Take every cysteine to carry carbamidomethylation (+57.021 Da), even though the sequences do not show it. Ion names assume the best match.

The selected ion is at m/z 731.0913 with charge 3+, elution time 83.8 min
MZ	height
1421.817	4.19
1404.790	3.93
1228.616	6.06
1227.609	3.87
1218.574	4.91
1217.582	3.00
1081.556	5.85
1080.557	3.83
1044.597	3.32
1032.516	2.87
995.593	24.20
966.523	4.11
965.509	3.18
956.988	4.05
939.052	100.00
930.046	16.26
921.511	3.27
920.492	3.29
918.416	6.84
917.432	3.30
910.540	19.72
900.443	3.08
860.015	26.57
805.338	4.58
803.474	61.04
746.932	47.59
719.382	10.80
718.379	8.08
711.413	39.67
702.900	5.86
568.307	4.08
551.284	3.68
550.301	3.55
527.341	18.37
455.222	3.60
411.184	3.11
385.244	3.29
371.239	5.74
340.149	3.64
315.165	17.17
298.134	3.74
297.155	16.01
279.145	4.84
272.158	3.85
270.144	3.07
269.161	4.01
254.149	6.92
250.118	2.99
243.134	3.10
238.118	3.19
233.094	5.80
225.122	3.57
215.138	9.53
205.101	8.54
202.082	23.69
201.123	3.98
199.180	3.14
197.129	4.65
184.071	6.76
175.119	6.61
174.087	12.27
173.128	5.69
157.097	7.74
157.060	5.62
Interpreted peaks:
* 175.119 = y1
* 371.239 = y3
* 527.341 = y4
* 1421.817 = y13
* 711.413 = y13(2+)
* 746.932 = y14(2+)
* 803.474 = y15(2+)
* 860.015 = y16(2+)
* 910.540 = y17(2+)
* 939.052 = y18(2+)
* 995.593 = y19(2+)
* 202.082 = b2
* 315.165 = b3
* 1404.790 = y13-17
* 702.900 = y13-17(2+)
* 930.046 = y18-18(2+)
* 184.071 = b2-18
* 297.155 = b3-18
* 455.222 = b5-18
* 568.307 = b6-18
* 174.087 = a2
* 173.128 = int SI-28
* 197.129 = int PV
* 201.123 = int SI
* 215.138 = int TL
* 254.149 = int IGT-18
* 272.158 = int IGT
* 385.244 = int IGTL
Interpretation: NSIGTLIAPLLANTIGDRPVR
Confidence: almost certain
Mods: none
Molecular formula: C96H167N29O29
Mass error: +1.7 ppm
Cleavages seen: 10 of 20
Organism: Nasonia vitripennis
Order not fixed by the main ion series: N1-S2, P9-D17, P19-V20

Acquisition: Species: Nasonia vitripennis. The protein sample was treated with trypsin for digestion. The instrument was Q Exactive HF.